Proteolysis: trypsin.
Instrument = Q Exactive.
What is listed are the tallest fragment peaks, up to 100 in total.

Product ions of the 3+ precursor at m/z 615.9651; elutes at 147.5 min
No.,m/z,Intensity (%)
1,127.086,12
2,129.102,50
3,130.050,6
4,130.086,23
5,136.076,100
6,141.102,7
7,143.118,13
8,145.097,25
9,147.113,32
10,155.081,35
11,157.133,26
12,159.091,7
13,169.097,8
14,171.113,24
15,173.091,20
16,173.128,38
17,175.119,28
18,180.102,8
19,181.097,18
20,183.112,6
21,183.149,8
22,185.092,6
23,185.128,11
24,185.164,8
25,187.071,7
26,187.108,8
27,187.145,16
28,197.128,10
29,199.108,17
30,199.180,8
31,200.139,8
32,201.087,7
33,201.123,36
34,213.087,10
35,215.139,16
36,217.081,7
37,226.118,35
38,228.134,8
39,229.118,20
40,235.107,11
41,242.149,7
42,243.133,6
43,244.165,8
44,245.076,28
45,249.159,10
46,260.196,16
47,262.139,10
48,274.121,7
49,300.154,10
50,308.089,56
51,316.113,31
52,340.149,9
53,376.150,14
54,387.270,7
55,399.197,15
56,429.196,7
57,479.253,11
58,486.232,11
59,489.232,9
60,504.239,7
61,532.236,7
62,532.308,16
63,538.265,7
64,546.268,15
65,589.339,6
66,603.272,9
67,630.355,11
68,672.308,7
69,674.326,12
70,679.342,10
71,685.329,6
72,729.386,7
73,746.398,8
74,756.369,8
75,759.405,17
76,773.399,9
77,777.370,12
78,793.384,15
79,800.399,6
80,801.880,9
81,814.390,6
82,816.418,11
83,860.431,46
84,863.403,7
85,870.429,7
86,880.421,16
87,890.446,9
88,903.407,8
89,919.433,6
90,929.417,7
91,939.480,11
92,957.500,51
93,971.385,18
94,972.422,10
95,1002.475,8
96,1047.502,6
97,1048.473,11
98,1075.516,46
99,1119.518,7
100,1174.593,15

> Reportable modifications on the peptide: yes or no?
No, none.

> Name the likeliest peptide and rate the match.
ATALDEAVSQSVQFHDK (fairly high)

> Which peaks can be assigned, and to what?
147.113 = y_1; 262.139 = y_2; 399.197 = y_3; 546.268 = y_4; 674.326 = y_5; 773.399 = y_6; 860.431 = y_7; 1075.516 = y_9; 538.265 = y_9(2+); 1174.593 = y_10; 801.880 = y_14(2+); 173.091 = b_2; 672.308 = b_7; 129.102 = y_1-H2O; 130.086 = y_1-NH3; 756.369 = y_6-NH3; 486.232 = y_8-NH3(2+); 793.384 = y_14-NH3(2+); 155.081 = b_2-H2O; 226.118 = b_3-H2O; 145.097 = a_2; 300.154 = int. ALD; 316.113 = int. DEA; 429.196 = int. ALDE

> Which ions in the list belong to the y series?
y1, y2, y3, y4, y5, y6, y7, y9, y10 and y14.

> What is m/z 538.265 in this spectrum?
For m/z 538.265, the assignment is y_9(2+): the last 9 residues (SQSVQFHDK), charge 2+.

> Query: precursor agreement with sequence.
The theoretical m/z is 615.9708, which gives an error of -9.2 ppm.

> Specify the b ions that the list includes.
b2 and b7.